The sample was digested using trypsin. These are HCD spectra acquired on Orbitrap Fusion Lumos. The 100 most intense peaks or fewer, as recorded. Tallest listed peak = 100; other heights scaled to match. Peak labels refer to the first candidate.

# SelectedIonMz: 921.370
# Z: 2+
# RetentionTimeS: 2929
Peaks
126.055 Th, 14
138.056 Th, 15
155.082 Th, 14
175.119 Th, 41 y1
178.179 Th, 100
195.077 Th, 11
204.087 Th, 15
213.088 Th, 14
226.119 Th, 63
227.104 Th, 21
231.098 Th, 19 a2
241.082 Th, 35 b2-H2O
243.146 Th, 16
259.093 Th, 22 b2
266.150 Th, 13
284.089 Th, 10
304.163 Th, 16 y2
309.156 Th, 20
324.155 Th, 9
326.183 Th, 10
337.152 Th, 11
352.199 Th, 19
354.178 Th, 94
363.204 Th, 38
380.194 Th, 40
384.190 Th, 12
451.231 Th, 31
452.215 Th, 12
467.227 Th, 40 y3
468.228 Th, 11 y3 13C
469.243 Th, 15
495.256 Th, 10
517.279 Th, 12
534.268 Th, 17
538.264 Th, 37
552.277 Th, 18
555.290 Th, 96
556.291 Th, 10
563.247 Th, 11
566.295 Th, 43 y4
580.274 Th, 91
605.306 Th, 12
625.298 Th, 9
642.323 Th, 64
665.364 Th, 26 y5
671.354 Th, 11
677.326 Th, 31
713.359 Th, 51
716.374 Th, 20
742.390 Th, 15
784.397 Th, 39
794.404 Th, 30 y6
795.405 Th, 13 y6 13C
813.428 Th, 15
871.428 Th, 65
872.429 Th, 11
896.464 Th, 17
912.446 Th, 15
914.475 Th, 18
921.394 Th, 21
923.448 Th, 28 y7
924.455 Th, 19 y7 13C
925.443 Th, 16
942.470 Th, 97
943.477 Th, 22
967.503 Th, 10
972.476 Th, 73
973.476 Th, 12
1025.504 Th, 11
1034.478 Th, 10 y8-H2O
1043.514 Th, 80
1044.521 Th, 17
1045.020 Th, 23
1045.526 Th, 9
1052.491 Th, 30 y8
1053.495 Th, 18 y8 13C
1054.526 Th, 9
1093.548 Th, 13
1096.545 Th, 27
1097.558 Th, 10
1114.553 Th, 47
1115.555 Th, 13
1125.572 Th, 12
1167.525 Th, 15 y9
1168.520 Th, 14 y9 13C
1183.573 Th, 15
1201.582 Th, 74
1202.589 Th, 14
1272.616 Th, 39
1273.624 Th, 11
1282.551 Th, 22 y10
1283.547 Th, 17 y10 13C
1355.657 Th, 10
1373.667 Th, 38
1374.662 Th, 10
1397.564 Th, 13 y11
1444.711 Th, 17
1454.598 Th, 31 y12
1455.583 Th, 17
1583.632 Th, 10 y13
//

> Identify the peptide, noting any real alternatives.
#1 EEEGDDDEEEVVYER (very high)

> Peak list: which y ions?
y1, y2, y3, y4, y5, y6, y7, y8, y9, y10, y11, y12 and y13.

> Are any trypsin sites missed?
No site was missed.